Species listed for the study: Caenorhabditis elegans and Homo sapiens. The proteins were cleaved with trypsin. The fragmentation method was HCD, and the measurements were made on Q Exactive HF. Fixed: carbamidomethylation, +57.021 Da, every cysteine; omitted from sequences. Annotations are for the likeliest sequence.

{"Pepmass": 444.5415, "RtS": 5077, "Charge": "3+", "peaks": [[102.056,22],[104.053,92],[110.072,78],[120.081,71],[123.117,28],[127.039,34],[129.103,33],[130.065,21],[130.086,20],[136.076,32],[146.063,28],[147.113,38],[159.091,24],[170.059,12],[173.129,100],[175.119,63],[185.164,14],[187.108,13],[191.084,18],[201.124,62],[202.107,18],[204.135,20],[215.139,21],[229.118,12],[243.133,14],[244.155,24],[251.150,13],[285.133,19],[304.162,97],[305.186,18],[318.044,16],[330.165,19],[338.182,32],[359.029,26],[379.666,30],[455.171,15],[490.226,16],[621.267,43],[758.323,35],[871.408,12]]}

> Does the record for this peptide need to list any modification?
No reportable modification.

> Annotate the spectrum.
y1 +R (175.119), y2 +E (304.162), y4 +AD (490.226), y5 +M (621.267), y6 +H (758.323), y6++ (379.666), y7 +L (871.408), a2 (191.084), internal SLE (330.165), internal HMAD (455.171), Imm-E (102.056), Imm-M (104.053), Imm-H (110.072)

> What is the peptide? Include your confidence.
MSLELHMADER [high]

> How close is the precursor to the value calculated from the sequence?
Since the calculated m/z is 444.5409, the error works out to +1.3 ppm.

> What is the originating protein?
NADH dehydrogenase [ubiquinone] 1 beta subcomplex subunit 6 (ndub-6, Q23597, Caenorhabditis elegans), residues 41 to 51.

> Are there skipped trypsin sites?
Zero missed sites.